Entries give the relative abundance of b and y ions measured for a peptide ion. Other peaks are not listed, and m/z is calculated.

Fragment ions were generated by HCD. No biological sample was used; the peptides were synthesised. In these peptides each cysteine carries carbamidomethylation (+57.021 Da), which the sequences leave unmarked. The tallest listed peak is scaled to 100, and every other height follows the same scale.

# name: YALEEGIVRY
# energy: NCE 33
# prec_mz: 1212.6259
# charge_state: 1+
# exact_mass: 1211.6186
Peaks
235.108 (9) = b2
338.182 (4) = y2
348.192 (5) = b3
437.251 (2) = y3
477.234 (4) = b4
550.335 (1) = y4
606.277 (2) = b5
607.356 (34) = y5
663.298 (12) = b6
736.399 (22) = y6
776.383 (5) = b7
865.441 (1) = y7
875.451 (3) = b8
978.525 (2) = y8
1031.552 (10) = b9
1049.563 (100) = y9

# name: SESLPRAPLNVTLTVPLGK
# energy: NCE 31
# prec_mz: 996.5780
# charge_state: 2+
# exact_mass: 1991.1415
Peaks
147.113 (3) = y1
204.134 (24) = y2
217.082 (4) = b2
304.114 (4) = b3
317.218 (6) = y3
414.271 (100) = y4
417.198 (2) = b4
513.340 (7) = y5
533.288 (6) = b10^2
582.822 (8) = b11^2
614.387 (5) = y6
633.346 (12) = b12^2
670.352 (2) = b6
689.888 (1) = b13^2
727.471 (1) = y7
740.412 (6) = b14^2
741.389 (3) = b7
788.483 (2) = y15^2
828.519 (2) = y8
888.541 (4) = y17^2
927.587 (1) = y9
951.526 (3) = b9
1065.569 (6) = b10
1164.637 (11) = b11
1265.685 (6) = b12
1378.769 (5) = b13
1479.817 (7) = b14
1575.958 (1) = y15
1578.885 (38) = b15
1789.022 (2) = b17
1846.043 (1) = b18

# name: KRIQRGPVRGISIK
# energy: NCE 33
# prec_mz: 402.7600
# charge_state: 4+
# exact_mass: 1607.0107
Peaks
147.113 (24) = y1
260.197 (1) = y2
285.203 (1) = b2
290.524 (1) = y8^3
341.727 (6) = b5^2
347.229 (2) = y3
364.568 (4) = b9^3
370.238 (1) = b6^2
383.576 (5) = b10^3
404.251 (1) = y11^3
421.270 (10) = b11^3
435.282 (11) = y8^2
441.945 (3) = y12^3
450.281 (100) = b12^3
463.793 (3) = y9^2
468.299 (3) = b8^2
487.976 (19) = b13^3
493.979 (31) = y13^3
517.334 (2) = y5
526.346 (1) = b4
631.402 (2) = b11^2
674.918 (4) = b12^2

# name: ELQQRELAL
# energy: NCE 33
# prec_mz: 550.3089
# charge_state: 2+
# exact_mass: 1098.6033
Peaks
132.102 (72) = y1
203.139 (65) = y2
243.134 (18) = b2
328.180 (5) = b5^2
371.193 (5) = b3
392.701 (11) = b6^2
601.367 (33) = y5
655.352 (21) = b5
729.425 (67) = y6
784.395 (56) = b6
857.484 (100) = y7
897.479 (55) = b7
968.516 (39) = b8
970.568 (4) = y8

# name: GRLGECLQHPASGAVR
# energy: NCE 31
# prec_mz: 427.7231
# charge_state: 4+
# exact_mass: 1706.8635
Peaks
175.119 (10) = y1
214.130 (9) = b2
257.143 (2) = b5^2
274.187 (7) = y2
327.214 (4) = b3
329.188 (11) = y7^2
337.158 (3) = b6^2
345.224 (4) = y3
384.235 (19) = b4
397.717 (17) = y8^2
402.246 (10) = y4
461.746 (3) = y9^2
489.278 (15) = y5
513.278 (30) = b5
518.288 (8) = y10^2
526.259 (3) = b9^2
560.315 (11) = y6
598.304 (7) = y11^2
610.304 (1) = b11^2
653.820 (1) = b12^2
657.368 (100) = y7
673.309 (16) = b6
786.393 (1) = b7
794.427 (11) = y8
914.451 (3) = b8
922.485 (2) = y9

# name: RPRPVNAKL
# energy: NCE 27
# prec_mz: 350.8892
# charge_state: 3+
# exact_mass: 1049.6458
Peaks
132.102 (30) = y1
205.635 (4) = b3^2
254.161 (5) = b2
260.197 (2) = y2
303.695 (4) = b5^2
321.203 (1) = y6^2
360.717 (45) = b6^2
396.235 (39) = b7^2
410.262 (2) = b3
445.277 (2) = y4
447.780 (3) = y8^2
460.283 (100) = b8^2
544.345 (1) = y5
606.383 (1) = b5
641.398 (1) = y6
720.426 (3) = b6
791.464 (2) = b7
894.552 (1) = y8

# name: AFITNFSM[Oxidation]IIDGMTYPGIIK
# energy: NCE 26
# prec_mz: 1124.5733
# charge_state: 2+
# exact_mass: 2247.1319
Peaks
219.113 (33) = b2
260.197 (18) = y2
332.197 (15) = b3
433.245 (22) = b4
527.355 (100) = y5
690.419 (25) = y6
694.356 (19) = b6
958.978 (20) = y17^2
979.528 (46) = y9
1094.555 (70) = y10
1207.639 (70) = y11
1320.723 (42) = y12
1467.759 (23) = y13
1701.859 (37) = y15
1815.902 (18) = y16

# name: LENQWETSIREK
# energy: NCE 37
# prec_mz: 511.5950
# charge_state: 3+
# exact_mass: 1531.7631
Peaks
147.113 (8) = y1
243.134 (33) = b2
273.174 (1) = y4^2
276.155 (4) = y2
316.690 (4) = y5^2
357.177 (4) = b3
367.214 (8) = y6^2
431.735 (4) = y7^2
432.257 (20) = y3
485.235 (6) = b4
524.775 (6) = y8^2
545.341 (19) = y4
588.804 (2) = y9^2
632.373 (52) = y5
645.826 (6) = y10^2
671.315 (3) = b5
693.836 (2) = b11^2
710.347 (5) = y11^2
733.420 (100) = y6
862.463 (77) = y7
1048.542 (62) = y8
1176.601 (4) = y9